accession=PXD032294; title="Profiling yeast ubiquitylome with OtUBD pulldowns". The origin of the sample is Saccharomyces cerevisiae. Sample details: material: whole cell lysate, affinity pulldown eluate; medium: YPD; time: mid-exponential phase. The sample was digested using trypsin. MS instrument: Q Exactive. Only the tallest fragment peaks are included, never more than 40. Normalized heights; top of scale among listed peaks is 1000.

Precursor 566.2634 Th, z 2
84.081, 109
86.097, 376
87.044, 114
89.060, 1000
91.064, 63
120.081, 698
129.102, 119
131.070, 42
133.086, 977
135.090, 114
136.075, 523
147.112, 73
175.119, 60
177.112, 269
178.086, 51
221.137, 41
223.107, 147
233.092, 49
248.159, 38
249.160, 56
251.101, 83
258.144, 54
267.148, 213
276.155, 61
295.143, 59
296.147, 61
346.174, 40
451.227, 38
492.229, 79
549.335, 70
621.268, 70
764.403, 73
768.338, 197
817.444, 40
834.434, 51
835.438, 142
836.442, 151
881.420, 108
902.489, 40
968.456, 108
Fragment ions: 147.112 -> y1 +K, 276.155 -> y2 +E, 492.229 -> y4 +TD, 621.268 -> y5 +E, 768.338 -> y6 +F, 881.420 -> y7 +L, 968.456 -> y8 +S, 251.101 -> b2 +YS, 129.102 -> y1-H2O, 258.144 -> y2-H2O, 233.092 -> b2-H2O, 346.174 -> b3-H2O, 223.107 -> a2, 84.081 -> Imm-K-NH3, 86.097 -> Imm-L/I, 120.081 -> Imm-F, 136.075 -> Imm-Y
Putative peptide: YSLFETDEK (almost certain)
Mods: none | Molecular formula: C51H74N10O19 | Theoretical neutral mass: 1130.5132 Da | Mass error: -0.8 ppm | Explained intensity: 43% | Bonds covered: 7 of 8 | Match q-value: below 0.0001 | Protein's organism: Saccharomyces cerevisiae | Neutral mass: 1130.512 Da